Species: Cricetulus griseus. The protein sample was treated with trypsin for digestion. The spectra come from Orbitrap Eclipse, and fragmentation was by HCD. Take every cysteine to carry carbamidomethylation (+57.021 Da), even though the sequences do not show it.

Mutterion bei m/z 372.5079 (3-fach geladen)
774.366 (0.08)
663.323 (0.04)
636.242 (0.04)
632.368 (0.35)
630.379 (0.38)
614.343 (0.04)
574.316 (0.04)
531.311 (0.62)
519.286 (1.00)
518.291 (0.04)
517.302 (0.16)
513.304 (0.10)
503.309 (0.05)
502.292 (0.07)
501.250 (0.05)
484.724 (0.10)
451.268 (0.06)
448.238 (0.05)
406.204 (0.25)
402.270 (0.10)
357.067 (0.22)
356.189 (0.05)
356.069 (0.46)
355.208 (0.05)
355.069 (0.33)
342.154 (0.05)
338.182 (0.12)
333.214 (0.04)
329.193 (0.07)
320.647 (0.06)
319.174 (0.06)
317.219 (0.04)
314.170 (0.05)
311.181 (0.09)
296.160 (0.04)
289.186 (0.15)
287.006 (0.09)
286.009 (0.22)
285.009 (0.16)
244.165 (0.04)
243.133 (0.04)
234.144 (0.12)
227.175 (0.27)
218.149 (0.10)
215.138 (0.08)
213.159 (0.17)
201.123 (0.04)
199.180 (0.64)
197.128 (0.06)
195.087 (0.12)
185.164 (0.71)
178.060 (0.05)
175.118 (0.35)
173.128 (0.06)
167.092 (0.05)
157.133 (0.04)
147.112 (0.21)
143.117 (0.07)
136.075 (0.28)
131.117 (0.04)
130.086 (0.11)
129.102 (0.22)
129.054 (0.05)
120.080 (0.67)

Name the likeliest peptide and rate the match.
FGHYYDVSK (prob. 99%)

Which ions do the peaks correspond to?
120.080: imm(F)
129.102: y1-H2O
130.086: y1-NH3
136.075: imm(Y)
147.112: y1
234.144: y2
333.214: y3
342.154: b3
448.238: y4
484.724: y8²⁺
774.366: y6

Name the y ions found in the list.
y1, y2, y3, y4, y6 and y8.

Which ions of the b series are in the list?
b3.